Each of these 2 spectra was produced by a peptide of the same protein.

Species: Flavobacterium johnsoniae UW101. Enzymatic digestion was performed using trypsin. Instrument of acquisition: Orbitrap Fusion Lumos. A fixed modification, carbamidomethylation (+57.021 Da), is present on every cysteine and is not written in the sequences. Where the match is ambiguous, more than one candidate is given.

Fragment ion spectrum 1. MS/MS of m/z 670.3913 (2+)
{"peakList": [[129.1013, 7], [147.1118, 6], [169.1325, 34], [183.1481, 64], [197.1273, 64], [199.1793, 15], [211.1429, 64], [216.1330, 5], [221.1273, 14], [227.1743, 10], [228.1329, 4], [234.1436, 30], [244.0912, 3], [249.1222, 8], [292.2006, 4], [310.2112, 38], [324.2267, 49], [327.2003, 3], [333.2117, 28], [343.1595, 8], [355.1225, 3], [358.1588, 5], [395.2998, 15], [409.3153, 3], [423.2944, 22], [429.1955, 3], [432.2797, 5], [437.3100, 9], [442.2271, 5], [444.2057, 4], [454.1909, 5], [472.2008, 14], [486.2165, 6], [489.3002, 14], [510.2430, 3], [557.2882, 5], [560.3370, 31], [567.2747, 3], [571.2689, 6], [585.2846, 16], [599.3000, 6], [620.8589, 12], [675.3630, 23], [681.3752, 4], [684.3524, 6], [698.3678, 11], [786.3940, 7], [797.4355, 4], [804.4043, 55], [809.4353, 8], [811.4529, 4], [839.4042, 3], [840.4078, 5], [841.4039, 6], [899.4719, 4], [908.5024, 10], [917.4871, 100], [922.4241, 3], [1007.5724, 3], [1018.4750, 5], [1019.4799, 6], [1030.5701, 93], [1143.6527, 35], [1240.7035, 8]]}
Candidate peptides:
#1 VPIIIEDAGVVSK - 99%
Annotated peaks:
m/z 129.1013: y1-H2O
m/z 147.1118: y1
m/z 169.1325: a2
m/z 183.1481: internal PI-CO
m/z 197.1273: b2
m/z 199.1793: internal II-CO
m/z 211.1429: internal PI
m/z 216.1330: y2-H2O
m/z 227.1743: internal II
m/z 228.1329: internal AGV
m/z 234.1436: y2
m/z 244.0912: internal DAG
m/z 292.2006: b3-H2O
m/z 310.2112: b3
m/z 324.2267: internal PII
m/z 327.2003: internal AGVV
m/z 333.2117: y3
m/z 343.1595: internal DAGV
m/z 358.1588: internal IED
m/z 395.2998: a4
m/z 423.2944: b4
m/z 429.1955: internal IEDA
m/z 432.2797: y4
m/z 437.3100: internal PIII
m/z 489.3002: y5
m/z 560.3370: y6
m/z 620.8589: y12++
m/z 675.3630: y7
m/z 681.3752: internal PIIIED
m/z 786.3940: y8-H2O
m/z 804.4043: y8
m/z 899.4719: y9-H2O
m/z 908.5024: b9
m/z 917.4871: y9
m/z 1007.5724: b10
m/z 1030.5701: y10
m/z 1143.6527: y11
m/z 1240.7035: y12

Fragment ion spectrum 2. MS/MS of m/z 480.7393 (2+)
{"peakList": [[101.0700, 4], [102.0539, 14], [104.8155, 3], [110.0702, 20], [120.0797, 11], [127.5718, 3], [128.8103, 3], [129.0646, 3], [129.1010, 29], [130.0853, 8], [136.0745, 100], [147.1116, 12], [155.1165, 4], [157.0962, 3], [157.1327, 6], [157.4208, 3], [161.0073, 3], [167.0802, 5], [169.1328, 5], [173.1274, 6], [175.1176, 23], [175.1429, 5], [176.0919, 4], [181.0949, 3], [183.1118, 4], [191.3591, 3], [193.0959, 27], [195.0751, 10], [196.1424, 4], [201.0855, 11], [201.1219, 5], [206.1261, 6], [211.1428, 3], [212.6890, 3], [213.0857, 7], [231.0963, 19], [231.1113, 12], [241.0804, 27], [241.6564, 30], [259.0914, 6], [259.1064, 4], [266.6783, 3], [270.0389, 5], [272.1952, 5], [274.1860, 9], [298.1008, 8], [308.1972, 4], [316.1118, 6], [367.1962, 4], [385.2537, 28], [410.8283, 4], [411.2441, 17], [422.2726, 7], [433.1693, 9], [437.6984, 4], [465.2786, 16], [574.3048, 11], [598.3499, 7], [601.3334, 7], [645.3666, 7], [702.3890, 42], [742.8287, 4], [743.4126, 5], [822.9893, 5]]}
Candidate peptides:
#1 EEGYPPIR - 98%
Annotated peaks:
m/z 102.0539: a1
m/z 136.0745: imm. Y
m/z 175.1176: y1
m/z 211.1428: internal PI
m/z 231.0963: a2
m/z 241.0804: b2-H2O
m/z 241.6564: y4++
m/z 259.0914: b2
m/z 298.1008: b3-H2O
m/z 308.1972: internal PPI
m/z 316.1118: b3
m/z 385.2537: y3
m/z 465.2786: y4-NH3
m/z 645.3666: y5
m/z 702.3890: y6

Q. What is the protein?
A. 3-phosphoshikimate 1-carboxyvinyltransferase (aroA, A5FMM6).

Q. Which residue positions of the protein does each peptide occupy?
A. EEGYPPIR (121-128), VPIIIEDAGVVSK (378-390).

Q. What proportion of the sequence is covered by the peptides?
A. 21 out of 409 residues (5%).